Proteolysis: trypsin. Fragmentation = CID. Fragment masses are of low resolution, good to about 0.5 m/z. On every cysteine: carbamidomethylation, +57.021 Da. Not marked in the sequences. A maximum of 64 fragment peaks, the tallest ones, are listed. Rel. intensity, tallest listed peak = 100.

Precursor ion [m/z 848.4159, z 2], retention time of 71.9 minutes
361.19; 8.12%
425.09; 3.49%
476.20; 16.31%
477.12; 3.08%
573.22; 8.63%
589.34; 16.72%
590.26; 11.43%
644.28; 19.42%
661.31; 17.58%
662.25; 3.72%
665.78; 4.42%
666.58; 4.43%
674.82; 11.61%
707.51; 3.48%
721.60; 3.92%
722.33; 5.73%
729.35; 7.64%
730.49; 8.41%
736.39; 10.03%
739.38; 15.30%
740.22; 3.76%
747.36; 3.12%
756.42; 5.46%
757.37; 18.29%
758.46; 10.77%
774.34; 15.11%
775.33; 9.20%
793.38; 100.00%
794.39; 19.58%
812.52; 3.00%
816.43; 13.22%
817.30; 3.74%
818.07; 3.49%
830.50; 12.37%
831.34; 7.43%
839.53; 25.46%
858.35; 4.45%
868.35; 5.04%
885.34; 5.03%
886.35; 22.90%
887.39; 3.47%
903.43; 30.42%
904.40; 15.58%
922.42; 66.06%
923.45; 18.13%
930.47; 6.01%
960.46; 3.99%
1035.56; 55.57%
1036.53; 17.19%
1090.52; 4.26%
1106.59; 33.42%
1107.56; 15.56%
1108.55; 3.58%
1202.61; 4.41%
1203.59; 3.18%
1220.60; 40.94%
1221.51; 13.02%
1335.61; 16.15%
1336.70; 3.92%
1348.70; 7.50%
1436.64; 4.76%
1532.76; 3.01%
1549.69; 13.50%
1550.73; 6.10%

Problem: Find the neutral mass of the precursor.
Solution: A neutral mass of 1694.817 Da follows from (m/z − 1.00728) × 2.

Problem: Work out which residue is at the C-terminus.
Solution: Lysine [K].

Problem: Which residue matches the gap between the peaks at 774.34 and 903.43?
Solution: A difference of 129.09 is observed; it matches glutamate (E), residue mass 129.04.

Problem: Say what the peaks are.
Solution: 361.19 is y3 +TLK; 589.34 is y5 +LD; 736.39 is y6 +M(+15.99); 793.38 is y7 +G; 922.42 is y8 +E; 1035.56 is y9 +L; 1106.59 is y10 +A; 1220.60 is y11 +N; 1348.70 is y12 +Q; 674.82 is y12^2; 739.38 is y13^2 +E; 590.26 is b5; 661.31 is b6 +A; 774.34 is b7 +L; 903.43 is b8 +E; 960.46 is b9 +G; 1335.61 is b12 +M(+15.99)LD; 1436.64 is b13 +T; 1549.69 is b14 +L; 665.78 is y12-H2O^2; 730.49 is y13-H2O^2; 573.22 is b5-NH3; 644.28 is b6-NH3; 756.42 is b7-H2O; 757.37 is b7-NH3; 885.34 is b8-H2O; 886.35 is b8-NH3; 1090.52 is b10-NH3; 1532.76 is b14-NH3; 476.20 is b4 or y4; 839.53 is prec-H2O^2; 662.25 is b6 13C; 758.46 is b7-NH3 13C; 775.33 is b7 13C; 794.39 is y7 13C; 887.39 is b8-NH3 13C; 923.45 is y8 13C; 1036.53 is y9 13C; 1221.51 is y11 13C; 1336.70 is b12 13C; 1550.73 is b14 13C

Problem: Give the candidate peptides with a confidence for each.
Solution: AFEQNALEGM(+15.99)LDTLK
Est. probability: 99%